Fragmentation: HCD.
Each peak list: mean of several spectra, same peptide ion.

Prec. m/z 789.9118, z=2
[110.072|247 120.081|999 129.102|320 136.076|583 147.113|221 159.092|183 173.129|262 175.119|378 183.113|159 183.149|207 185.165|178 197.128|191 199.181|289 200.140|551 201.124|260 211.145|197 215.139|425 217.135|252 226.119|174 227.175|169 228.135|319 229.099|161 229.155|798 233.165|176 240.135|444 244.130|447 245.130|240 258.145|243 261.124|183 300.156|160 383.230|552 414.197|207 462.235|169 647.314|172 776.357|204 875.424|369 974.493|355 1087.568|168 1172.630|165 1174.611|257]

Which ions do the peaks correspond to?
147.113 = y1, 462.235 = y3, 647.314 = y5, 776.357 = y6, 875.424 = y7, 974.493 = y8, 1087.568 = y9, 1174.611 = y10, 258.145 = b3, 129.102 = y1-H2O, 240.135 = b3-H2O, 414.197 = internal-VENA, 120.081 = F immonium, 159.092 = W immonium

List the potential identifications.
GSLFSLVVENAWEK, 99%